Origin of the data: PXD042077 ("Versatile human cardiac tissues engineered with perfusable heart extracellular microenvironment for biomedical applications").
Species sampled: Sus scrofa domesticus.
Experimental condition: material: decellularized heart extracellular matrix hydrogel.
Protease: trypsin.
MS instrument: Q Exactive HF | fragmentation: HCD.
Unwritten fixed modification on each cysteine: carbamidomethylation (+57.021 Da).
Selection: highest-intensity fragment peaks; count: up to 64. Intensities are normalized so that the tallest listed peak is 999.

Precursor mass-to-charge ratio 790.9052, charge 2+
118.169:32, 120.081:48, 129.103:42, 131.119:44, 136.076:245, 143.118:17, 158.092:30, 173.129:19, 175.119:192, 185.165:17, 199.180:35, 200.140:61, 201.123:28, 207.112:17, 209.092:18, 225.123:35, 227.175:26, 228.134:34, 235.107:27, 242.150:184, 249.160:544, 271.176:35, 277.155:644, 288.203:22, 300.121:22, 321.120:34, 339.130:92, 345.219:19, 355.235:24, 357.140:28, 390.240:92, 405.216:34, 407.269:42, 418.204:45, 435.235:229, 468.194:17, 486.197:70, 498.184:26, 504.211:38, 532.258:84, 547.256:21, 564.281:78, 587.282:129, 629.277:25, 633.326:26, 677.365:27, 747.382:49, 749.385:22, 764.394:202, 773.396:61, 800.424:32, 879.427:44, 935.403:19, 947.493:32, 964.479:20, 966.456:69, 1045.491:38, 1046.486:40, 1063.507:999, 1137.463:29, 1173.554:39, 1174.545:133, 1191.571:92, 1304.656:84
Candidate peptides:
1. YLIQPSDSIEPYR 99%
Mods: none
Molecular formula: C72H109N17O23
Theoretical neutral mass: 1579.7882 Da
Matched intensity: 80%
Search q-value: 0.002
Peptide ends: one end was not made by the enzyme
Order taken from the database: Y1-L2, P11-Y12
Labelled peaks: 1063.51 -> y9 | 277.16 -> b2 | 249.16 -> a2 | 136.08 -> Y immonium | 435.24 -> y3 | 764.39 -> y6 | 175.12 -> y1 | 242.15 -> internal IQ | 1174.55 -> y10-17 | 587.28 -> y10-18^2+ | 1191.57 -> y10 | 390.24 -> b3 | 1304.66 -> y11 | 532.26 -> y9^2+ | 564.28 -> y4 | 966.46 -> y8 | 418.20 -> y3-17 | 879.43 -> y7 | 1046.49 -> y9-17 | 1173.55 -> y10-18 | 1045.49 -> y9-18 | 199.18 -> internal LI-28 | 158.09 -> y1-17 | 201.12 -> internal SI | 677.37 -> y5 | 227.18 -> internal LI | 629.28 -> internal PSDSIE | 355.24 -> internal LIQ | 300.12 -> internal PSD | 547.26 -> y4-17 | 173.13 -> internal SI-28